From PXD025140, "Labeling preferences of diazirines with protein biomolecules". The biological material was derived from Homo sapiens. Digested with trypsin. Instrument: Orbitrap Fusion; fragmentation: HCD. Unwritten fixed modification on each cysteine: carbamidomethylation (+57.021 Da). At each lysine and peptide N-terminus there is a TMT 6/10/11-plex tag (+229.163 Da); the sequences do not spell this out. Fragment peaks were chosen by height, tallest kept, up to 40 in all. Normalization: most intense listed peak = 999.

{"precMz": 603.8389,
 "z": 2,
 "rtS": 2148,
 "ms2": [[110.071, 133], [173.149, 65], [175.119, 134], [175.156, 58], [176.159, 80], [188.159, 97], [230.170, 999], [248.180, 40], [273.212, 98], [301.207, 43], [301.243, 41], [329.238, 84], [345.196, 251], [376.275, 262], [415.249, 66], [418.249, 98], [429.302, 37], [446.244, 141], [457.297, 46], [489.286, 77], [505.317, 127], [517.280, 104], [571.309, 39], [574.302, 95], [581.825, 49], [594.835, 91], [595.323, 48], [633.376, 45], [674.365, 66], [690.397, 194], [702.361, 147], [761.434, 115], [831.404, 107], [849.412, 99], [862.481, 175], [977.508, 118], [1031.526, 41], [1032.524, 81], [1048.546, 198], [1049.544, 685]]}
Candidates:
* DTAGQEK | 0.99
Modifications: only the fixed ones; Molecular formula: C45[13C]8H89N11[15N]2O18; Error: -2.1 ppm; Intensity explained: 57%; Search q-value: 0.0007; Specificity: one end was not made by the enzyme
Interpreted peaks:
* 230.17 = intact tag
* 376.28 = y1
* 345.20 = b1
* 690.40 = y4
* 862.48 = y6
* 702.36 = b5
* 446.24 = b2
* 505.32 = y2
* 761.43 = y5
* 831.40 = b6
* 517.28 = b3
* 418.25 = a2
* 574.30 = b4
* 594.84 = precursor-H2O^2
* 489.29 = a3
* 674.37 = a5
* 595.32 = precursor-NH3^2
* 633.38 = y3